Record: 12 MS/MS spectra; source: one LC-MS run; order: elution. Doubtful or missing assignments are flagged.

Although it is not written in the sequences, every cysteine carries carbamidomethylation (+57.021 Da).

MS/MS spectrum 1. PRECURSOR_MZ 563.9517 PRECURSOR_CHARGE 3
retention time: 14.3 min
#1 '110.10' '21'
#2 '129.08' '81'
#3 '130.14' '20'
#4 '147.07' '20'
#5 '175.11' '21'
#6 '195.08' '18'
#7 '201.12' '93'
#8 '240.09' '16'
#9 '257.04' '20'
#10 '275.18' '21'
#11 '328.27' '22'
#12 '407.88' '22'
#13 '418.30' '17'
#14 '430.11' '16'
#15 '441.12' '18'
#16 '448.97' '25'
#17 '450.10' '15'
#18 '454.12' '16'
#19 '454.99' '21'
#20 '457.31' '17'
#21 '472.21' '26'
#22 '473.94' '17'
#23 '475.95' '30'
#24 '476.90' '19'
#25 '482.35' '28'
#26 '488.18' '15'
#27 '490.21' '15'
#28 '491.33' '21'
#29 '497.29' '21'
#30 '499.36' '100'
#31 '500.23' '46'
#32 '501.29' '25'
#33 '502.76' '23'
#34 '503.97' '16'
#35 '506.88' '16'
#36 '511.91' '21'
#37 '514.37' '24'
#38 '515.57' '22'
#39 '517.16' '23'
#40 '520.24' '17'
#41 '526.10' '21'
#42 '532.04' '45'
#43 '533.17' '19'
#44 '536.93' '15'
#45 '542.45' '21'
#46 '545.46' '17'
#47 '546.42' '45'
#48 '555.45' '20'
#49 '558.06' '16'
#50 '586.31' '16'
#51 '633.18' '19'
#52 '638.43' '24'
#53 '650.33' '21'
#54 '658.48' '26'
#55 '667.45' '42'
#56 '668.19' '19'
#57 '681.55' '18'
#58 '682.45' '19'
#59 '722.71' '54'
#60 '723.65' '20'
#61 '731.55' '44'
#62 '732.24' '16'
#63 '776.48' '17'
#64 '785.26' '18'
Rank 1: no confident match
Precursor neutral mass: 1688.833 Da

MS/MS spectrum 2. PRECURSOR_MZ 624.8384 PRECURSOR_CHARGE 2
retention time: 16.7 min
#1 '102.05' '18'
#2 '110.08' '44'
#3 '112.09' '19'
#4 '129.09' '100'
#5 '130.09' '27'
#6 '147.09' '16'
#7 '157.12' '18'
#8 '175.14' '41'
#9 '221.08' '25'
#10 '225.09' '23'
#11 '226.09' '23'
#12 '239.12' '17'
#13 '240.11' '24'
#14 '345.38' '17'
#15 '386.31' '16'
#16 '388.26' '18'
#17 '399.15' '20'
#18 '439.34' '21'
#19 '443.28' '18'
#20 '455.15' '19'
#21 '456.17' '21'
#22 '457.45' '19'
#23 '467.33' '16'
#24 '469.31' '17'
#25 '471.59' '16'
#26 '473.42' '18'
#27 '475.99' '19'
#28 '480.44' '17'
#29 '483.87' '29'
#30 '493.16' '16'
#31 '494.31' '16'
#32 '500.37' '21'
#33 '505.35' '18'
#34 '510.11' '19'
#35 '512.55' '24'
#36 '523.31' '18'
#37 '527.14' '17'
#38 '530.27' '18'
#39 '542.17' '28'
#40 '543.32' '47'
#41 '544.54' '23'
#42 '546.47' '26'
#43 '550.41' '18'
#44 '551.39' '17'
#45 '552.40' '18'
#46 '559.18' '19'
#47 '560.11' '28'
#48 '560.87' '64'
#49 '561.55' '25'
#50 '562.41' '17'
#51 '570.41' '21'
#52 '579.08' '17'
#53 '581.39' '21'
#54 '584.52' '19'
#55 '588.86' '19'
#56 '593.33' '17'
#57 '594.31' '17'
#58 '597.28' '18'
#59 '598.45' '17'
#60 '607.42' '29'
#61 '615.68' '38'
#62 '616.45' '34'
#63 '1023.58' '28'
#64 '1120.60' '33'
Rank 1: no reliable match
Precursor neutral mass: 1247.662 Da

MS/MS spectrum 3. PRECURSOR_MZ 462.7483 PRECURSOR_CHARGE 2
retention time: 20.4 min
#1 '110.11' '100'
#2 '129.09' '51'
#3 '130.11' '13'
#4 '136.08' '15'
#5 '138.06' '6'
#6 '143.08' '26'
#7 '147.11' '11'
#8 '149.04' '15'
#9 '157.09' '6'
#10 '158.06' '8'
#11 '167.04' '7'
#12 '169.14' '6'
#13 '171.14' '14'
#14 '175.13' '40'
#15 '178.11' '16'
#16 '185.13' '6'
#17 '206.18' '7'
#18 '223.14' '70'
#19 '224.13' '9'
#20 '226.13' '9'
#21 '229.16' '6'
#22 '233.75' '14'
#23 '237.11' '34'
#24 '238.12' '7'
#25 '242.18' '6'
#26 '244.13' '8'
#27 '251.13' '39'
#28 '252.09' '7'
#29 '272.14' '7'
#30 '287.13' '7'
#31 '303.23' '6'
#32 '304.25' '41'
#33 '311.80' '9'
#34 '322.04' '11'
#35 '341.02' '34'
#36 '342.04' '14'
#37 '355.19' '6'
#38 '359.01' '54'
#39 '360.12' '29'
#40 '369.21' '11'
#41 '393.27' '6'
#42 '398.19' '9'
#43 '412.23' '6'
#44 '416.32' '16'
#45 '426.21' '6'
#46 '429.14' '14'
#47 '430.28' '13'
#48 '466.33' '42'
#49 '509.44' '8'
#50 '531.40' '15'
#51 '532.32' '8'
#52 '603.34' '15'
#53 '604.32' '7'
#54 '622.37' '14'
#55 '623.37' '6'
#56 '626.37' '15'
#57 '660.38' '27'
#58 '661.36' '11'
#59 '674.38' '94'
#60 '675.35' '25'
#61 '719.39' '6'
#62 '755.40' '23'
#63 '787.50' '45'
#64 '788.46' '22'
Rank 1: HLAAVEER
Certainty: 95%
Precursor neutral mass: 923.482 Da
Ions assigned: 175.13 is y1 | 603.34 is y5 | 674.38 is y6 | 787.50 is y7 | 251.13 is b2 | 393.27 is b4 | 157.09 is y1-18 | 158.06 is y1-17 | 287.13 is y2-17 | 223.14 is a2 | 304.25 is y2 or b3-18 | 604.32 is y5+i | 675.35 is y6+i | 788.46 is y7+i

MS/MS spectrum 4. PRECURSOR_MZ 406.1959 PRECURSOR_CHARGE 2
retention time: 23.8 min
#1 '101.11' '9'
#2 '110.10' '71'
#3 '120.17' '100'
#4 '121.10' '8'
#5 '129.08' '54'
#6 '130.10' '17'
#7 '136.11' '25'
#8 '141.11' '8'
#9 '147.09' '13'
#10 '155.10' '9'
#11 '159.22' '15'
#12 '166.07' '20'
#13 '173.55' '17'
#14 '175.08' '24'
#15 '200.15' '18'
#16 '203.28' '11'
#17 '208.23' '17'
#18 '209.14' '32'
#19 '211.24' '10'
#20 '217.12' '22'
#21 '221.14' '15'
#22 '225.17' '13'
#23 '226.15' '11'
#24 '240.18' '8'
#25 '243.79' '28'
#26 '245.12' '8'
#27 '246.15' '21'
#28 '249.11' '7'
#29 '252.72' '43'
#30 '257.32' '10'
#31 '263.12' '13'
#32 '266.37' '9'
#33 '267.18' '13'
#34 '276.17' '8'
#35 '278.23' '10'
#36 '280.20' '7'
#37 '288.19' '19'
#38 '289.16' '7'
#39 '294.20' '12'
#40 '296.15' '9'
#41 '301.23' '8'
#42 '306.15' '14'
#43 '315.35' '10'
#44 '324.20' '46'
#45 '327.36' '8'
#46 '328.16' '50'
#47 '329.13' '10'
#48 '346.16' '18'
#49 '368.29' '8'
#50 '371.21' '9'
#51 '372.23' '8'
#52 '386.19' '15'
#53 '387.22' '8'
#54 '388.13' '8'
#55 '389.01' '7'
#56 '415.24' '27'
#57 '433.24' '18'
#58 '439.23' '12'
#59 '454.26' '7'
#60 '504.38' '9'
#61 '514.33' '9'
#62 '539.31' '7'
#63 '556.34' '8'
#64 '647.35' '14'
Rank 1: HAHSVNF
Certainty: 70%
Precursor neutral mass: 810.377 Da
Ions assigned: 166.07 is y1 | 280.20 is y2 | 209.14 is b2 | 346.16 is b3 | 433.24 is b4 | 328.16 is b3-18 | 415.24 is b4-18 | 514.33 is b5-18 | 120.17 is immonium F

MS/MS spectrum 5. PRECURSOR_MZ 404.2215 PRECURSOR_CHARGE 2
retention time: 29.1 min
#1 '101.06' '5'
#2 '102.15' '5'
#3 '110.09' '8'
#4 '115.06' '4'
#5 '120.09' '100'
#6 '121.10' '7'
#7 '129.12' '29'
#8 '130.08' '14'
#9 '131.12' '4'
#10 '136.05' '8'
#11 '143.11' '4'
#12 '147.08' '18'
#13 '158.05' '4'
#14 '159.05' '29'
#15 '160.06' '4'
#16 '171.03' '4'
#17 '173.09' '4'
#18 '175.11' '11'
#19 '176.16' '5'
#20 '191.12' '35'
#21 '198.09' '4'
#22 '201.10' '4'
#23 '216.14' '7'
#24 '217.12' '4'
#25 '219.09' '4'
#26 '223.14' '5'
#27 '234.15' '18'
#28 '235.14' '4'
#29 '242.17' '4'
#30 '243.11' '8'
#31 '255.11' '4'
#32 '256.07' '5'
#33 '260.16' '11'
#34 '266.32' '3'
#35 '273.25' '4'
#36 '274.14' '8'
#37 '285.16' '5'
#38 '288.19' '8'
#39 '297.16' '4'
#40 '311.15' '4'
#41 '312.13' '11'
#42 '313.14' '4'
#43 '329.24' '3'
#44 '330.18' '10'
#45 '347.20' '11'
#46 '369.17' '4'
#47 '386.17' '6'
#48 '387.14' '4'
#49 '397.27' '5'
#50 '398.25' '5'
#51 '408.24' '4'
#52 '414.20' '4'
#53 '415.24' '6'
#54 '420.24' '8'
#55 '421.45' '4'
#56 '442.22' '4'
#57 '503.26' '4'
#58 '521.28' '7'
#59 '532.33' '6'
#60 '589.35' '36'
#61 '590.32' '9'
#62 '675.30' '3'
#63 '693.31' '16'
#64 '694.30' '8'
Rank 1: AFGGQSLK
Certainty: 90%
Species: Mus musculus; Precursor neutral mass: 806.428 Da
Ions assigned: 147.08 is y1 | 260.16 is y2 | 347.20 is y3 | 532.33 is y5 | 589.35 is y6 | 219.09 is b2 | 129.12 is y1-18 | 242.17 is y2-18 | 243.11 is y2-17 | 329.24 is y3-18 | 330.18 is y3-17 | 201.10 is b2-18 | 191.12 is a2 | 120.09 is immonium F | 590.32 is y6+i

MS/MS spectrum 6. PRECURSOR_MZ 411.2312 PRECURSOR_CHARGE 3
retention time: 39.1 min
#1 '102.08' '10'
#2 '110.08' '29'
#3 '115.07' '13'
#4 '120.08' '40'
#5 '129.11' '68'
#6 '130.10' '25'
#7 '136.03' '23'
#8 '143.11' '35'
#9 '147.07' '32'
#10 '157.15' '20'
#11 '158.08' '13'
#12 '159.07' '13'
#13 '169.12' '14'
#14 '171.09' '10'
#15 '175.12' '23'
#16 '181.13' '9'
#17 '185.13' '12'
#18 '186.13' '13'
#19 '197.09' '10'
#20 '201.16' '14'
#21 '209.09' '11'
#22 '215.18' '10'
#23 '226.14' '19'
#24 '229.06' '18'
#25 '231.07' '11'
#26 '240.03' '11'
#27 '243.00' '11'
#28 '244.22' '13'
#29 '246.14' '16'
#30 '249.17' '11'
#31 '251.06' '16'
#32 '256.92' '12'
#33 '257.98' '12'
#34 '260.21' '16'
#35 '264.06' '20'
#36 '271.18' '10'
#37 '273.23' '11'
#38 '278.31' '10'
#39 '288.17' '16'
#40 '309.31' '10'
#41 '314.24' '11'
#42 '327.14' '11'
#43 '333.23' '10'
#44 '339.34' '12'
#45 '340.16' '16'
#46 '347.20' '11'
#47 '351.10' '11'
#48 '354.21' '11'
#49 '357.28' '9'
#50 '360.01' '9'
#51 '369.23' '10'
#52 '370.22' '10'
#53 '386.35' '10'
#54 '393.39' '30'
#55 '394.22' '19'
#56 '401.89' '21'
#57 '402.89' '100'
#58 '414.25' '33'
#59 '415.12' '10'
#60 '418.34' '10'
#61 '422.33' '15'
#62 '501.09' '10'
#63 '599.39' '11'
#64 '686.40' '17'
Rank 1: not identified
Precursor neutral mass: 1230.672 Da

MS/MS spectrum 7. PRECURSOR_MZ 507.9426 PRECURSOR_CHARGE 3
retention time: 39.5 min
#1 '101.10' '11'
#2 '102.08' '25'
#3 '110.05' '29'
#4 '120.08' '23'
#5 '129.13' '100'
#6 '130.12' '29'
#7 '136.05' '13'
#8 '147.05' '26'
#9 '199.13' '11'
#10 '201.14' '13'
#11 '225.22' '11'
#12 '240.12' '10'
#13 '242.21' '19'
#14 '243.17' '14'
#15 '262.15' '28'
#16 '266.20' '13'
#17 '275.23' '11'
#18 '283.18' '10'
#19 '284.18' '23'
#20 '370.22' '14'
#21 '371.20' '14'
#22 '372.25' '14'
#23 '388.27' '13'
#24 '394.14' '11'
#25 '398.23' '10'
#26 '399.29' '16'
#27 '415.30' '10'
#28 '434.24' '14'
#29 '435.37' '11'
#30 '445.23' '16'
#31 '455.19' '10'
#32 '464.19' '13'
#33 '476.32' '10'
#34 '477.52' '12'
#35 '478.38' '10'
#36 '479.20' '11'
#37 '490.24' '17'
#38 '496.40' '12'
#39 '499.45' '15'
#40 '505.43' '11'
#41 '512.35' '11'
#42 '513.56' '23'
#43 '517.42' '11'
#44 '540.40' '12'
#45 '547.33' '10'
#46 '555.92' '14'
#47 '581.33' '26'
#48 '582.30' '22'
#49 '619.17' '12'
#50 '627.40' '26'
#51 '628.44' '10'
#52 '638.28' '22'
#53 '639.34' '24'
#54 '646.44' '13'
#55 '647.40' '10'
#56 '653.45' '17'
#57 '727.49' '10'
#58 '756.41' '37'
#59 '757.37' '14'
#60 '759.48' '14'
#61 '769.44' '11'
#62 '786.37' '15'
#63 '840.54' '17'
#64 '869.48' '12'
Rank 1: RQNLDEILQQHK
Certainty: 99%
Species: Mus musculus; Precursor neutral mass: 1520.806 Da
Ions assigned: 284.18 is y2 | 540.40 is y4 | 653.45 is y5 | 399.29 is b3 | 512.35 is b4 | 627.40 is b5 | 756.41 is b6 | 869.48 is b7 | 555.92 is b9(2+) | 266.20 is y2-18 | 129.13 is a1 or y1-18 | 110.05 is immonium H | 628.44 is b5+i | 757.37 is b6+i

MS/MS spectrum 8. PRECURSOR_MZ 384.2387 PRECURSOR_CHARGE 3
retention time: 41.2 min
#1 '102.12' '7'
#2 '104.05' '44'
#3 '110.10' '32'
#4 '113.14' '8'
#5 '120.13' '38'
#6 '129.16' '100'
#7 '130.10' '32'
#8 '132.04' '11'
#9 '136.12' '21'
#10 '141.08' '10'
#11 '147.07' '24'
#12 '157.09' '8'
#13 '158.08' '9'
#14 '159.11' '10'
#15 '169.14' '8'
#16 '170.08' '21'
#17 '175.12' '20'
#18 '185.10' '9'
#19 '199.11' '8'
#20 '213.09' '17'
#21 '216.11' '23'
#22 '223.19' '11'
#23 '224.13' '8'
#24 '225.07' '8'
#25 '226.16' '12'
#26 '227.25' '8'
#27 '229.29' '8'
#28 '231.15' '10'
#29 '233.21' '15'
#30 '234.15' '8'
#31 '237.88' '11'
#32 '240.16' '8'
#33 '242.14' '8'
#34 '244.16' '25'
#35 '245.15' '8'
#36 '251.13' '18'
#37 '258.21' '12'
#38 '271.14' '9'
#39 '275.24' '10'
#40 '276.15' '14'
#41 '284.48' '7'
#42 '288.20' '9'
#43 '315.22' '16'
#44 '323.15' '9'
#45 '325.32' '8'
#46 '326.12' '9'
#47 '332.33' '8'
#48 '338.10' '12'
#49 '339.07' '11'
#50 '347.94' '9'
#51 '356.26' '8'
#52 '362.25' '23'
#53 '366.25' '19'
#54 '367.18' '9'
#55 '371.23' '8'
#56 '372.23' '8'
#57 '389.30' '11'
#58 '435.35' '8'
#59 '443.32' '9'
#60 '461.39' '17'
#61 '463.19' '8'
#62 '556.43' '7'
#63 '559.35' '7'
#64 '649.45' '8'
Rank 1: KLFIGMVSKK
Certainty: 98%
Species: Mus musculus; Precursor neutral mass: 1149.694 Da
Ions assigned: 147.07 is y1 | 275.24 is y2 | 362.25 is y3 | 461.39 is y4 | 649.45 is y6 | 325.32 is y6(2+) | 242.14 is b2 | 389.30 is b3 | 559.35 is b5 | 129.16 is y1-18 | 258.21 is y2-17 | 443.32 is y4-18 | 371.23 is b3-18 | 372.23 is b3-17 | 104.05 is immonium M | 120.13 is immonium F

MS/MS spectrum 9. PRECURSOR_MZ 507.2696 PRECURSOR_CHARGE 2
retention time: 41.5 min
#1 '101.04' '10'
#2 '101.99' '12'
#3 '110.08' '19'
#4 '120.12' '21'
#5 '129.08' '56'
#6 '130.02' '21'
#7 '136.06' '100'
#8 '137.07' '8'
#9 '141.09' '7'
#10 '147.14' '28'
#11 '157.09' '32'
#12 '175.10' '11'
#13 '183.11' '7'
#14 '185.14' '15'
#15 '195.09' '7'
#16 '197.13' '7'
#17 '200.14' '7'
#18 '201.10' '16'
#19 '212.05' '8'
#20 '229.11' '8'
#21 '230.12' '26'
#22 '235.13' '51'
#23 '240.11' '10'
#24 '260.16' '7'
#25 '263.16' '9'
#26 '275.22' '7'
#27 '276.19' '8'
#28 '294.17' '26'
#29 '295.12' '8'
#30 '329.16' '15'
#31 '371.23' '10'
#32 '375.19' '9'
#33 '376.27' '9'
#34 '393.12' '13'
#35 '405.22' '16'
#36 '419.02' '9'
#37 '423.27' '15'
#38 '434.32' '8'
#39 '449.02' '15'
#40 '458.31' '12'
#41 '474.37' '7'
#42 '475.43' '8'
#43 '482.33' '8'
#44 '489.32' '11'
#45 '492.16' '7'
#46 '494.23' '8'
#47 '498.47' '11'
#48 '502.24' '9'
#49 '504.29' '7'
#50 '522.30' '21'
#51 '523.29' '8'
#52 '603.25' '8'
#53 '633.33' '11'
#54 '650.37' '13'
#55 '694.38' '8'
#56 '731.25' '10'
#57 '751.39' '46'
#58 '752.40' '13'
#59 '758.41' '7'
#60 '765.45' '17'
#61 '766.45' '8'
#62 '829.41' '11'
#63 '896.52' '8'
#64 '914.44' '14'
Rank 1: VYTQVEFK
Certainty: 99%
Species: Mus musculus; Precursor neutral mass: 1012.525 Da
Ions assigned: 147.14 is y1 | 294.17 is y2 | 423.27 is y3 | 522.30 is y4 | 650.37 is y5 | 751.39 is y6 | 914.44 is y7 | 263.16 is b2 | 492.16 is b4 | 129.08 is y1-18 | 276.19 is y2-18 | 405.22 is y3-18 | 504.29 is y4-18 | 633.33 is y5-17 | 474.37 is b4-18 | 235.13 is a2 | 498.47 is precursor-18(2+) | 120.12 is immonium F | 136.06 is immonium Y | 523.29 is y4+i | 752.40 is y6+i

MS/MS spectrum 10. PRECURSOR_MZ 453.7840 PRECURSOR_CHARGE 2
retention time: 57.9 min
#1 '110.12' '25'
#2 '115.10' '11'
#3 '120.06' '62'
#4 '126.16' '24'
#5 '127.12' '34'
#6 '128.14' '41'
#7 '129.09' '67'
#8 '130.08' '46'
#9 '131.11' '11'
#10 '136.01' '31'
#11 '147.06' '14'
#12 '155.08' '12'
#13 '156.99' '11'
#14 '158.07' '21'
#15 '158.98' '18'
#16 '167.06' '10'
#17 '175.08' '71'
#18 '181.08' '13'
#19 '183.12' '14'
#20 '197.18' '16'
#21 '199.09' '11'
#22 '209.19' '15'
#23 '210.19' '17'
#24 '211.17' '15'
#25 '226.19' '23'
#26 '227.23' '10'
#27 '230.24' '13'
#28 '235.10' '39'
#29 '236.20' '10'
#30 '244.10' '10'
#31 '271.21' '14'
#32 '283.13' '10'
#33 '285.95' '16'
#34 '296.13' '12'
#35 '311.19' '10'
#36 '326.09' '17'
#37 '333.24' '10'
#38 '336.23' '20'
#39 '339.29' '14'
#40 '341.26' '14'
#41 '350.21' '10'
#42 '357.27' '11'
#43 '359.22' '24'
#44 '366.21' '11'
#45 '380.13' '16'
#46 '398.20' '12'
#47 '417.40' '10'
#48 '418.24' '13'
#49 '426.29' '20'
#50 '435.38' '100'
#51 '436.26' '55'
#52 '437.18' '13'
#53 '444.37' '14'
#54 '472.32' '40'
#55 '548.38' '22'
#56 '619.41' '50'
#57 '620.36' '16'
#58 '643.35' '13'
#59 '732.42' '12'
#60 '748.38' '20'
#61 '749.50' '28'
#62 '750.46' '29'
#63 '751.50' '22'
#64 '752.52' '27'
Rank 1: MKVIFLR
Certainty: 35%
Precursor neutral mass: 905.553 Da
Ions assigned: 175.08 is y1 | 435.38 is y3 | 548.38 is y4 | 359.22 is b3 | 472.32 is b4 | 619.41 is b5 | 732.42 is b6 | 158.07 is y1-17 | 271.21 is y2-17 | 418.24 is y3-17 | 341.26 is b3-18 | 120.06 is immonium F | 620.36 is b5+i

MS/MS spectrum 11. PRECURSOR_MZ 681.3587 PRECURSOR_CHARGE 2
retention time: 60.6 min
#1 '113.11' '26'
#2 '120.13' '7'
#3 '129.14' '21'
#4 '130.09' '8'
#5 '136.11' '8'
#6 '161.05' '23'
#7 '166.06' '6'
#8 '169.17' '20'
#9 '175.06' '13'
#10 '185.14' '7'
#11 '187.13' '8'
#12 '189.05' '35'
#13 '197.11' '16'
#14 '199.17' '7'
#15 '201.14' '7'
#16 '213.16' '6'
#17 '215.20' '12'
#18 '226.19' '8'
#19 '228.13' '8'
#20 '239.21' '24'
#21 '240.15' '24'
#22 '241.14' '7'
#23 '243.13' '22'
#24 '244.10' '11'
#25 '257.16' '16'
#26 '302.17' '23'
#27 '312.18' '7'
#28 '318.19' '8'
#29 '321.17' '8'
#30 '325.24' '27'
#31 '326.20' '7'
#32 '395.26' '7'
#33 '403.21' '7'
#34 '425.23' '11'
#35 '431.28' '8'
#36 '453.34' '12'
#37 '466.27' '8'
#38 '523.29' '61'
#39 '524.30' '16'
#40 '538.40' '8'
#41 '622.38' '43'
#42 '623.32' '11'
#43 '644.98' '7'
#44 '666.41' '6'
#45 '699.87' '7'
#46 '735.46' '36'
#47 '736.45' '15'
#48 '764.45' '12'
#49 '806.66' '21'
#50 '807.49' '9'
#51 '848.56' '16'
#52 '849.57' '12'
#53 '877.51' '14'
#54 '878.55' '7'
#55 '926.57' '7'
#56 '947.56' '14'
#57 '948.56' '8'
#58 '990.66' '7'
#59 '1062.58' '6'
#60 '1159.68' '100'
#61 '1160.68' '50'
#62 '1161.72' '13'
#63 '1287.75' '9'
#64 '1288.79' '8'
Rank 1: none found
Precursor neutral mass: 1360.703 Da

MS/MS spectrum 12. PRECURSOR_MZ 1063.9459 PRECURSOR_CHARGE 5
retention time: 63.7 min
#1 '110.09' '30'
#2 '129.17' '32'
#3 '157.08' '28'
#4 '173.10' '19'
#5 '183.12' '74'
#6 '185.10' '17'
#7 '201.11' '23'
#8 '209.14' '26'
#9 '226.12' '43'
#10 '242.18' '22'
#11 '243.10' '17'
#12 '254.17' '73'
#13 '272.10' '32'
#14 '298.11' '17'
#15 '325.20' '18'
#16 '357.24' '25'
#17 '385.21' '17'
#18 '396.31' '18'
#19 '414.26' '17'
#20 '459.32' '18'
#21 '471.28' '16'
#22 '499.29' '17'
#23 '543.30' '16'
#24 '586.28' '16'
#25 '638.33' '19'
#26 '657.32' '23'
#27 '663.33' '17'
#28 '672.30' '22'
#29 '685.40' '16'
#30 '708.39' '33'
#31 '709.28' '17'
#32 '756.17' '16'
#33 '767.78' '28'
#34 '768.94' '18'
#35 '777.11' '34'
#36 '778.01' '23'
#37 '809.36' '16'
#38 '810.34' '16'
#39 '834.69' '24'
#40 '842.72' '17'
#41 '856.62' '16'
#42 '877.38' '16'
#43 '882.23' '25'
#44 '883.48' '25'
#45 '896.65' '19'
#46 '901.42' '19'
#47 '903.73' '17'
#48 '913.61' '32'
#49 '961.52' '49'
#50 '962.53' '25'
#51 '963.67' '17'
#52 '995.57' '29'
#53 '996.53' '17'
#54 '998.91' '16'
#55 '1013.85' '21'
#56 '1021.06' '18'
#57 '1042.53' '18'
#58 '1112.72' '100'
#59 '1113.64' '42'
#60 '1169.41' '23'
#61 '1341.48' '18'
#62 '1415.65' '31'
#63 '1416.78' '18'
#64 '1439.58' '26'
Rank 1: unassigned
Precursor neutral mass: 5314.693 Da

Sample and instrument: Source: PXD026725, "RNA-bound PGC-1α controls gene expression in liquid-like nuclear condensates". The sample was taken from Mus musculus. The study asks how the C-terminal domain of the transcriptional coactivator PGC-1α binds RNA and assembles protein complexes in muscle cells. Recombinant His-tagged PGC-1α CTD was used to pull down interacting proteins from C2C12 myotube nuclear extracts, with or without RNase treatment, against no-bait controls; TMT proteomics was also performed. The proteins were cleaved with trypsin. The fragment scans are low resolution (about ±0.5 m/z).